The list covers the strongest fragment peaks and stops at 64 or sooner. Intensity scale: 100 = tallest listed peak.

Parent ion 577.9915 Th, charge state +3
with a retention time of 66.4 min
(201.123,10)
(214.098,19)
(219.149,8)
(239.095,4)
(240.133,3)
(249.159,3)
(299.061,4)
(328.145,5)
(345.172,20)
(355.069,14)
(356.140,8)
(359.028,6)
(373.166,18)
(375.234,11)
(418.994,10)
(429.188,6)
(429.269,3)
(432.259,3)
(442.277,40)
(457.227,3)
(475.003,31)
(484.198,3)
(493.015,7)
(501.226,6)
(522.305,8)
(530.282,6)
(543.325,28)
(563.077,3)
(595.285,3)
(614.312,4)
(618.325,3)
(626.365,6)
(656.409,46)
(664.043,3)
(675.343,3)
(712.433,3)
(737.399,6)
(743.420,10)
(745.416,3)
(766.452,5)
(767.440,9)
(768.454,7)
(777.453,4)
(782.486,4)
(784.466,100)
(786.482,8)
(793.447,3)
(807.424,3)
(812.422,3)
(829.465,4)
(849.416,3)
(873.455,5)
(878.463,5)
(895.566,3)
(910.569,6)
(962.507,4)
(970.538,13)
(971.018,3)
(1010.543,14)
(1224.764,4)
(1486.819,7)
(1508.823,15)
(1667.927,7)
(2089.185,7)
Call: FVYAH(cam)FPINVNIIK
Certainty: 0.40
Other possibilities: anything else (prob. 0.60)
Neutral mass: 1730.953 Da
Peak labels: 743.42: y12++; 219.15: a2+; 626.37: y10++; 910.57: y8+; 614.31: b10-H2O++

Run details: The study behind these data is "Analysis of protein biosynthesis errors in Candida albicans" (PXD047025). The sample under study is from Candida albicans. Sample conditions: strain: T0; genotype: wild type; material: cells; medium: YPD; time: exponential phase (OD 1.0-1.5). Cleavage enzyme: trypsin. Which instrument? Q Exactive.